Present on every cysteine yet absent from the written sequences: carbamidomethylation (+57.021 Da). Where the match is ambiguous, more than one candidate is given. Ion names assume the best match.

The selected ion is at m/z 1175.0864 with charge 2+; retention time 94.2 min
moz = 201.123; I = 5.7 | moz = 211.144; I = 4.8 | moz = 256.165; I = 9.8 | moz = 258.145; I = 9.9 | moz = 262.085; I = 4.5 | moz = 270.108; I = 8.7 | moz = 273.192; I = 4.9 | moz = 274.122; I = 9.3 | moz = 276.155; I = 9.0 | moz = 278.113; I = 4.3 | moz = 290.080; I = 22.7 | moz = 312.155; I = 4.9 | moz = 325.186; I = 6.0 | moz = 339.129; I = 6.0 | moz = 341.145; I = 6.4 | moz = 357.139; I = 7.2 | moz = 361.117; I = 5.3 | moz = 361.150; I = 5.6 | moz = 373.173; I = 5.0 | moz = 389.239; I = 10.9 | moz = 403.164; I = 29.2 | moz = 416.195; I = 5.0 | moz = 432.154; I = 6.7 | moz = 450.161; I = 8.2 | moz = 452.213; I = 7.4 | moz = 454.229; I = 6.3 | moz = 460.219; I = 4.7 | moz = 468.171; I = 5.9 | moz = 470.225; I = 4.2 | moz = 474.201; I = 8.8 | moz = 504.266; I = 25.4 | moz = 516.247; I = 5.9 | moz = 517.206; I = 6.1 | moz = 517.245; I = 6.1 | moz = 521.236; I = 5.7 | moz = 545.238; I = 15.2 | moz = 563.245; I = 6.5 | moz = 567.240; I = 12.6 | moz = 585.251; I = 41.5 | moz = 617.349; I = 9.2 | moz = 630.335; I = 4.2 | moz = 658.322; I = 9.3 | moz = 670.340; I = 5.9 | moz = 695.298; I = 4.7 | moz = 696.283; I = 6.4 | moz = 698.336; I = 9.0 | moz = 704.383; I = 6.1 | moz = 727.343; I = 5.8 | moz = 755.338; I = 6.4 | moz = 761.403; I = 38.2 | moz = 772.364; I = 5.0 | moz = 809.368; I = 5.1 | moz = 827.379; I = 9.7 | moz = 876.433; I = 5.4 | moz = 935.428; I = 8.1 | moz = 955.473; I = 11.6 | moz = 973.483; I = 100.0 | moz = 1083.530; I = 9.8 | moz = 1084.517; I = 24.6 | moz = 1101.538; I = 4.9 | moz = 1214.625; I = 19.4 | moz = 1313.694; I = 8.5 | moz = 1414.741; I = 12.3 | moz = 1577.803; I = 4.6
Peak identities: 201.123 [internal-TV], 256.165 [b3+], 258.145 [y2-H2O+], 262.085 [internal-CE-CO], 270.108 [internal-PDG], 274.122 [internal-LC], 276.155 [y2+], 278.113 [internal-NY], 290.080 [internal-CE], 341.145 [internal-QPD], 357.139 [internal-PDGS], 373.173 [internal-DGSI], 389.239 [y3+], 403.164 [internal-LCE], 416.195 [b4+], 454.229 [internal-LQPD], 470.225 [internal-PDGSI], 474.201 [internal-ALCE], 504.266 [y4+], 516.247 [internal-LCEL], 517.206 [internal-CELN], 517.245 [a5+], 545.238 [b5+], 585.251 [internal-PDGSID], 617.349 [y5+], 658.322 [b6+], 704.383 [y6+], 755.338 [b7-NH3+], 761.403 [y7+], 772.364 [b7+], 876.433 [y8+], 935.428 [b8+], 955.473 [y9-H2O+], 973.483 [y9+], 1083.530 [y10-H2O+], 1084.517 [y10-NH3+], 1101.538 [y10+], 1214.625 [y11+], 1313.694 [y12+], 1414.741 [y13+], 1577.803 [y14+]
Proposed peptides:
- AALCELNYTVLQPDGSIDIEK 99%
PTMs: only the fixed ones
Elemental formula: C102H165N25O36S
Calculated mass: 2348.1570 Da
Mass error: +0.5 ppm
From protein: Probable malate:quinone oxidoreductase 2 (mqo2, P65424)
Position in protein: 59-79
Protein's organism: Staphylococcus aureus
Termini: one end was not made by the enzyme
Order not fixed by the main ion series: A1-L3, E20-K21

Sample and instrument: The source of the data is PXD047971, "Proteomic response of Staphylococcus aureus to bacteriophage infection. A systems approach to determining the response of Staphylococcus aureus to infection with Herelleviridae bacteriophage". Sample origin: Staphylococcus aureus. Sample details: strain: SA191REV (sequence type 239); material: cells; medium: LB. Cleavage enzyme: trypsin. Note that the instrument was Q Exactive HF.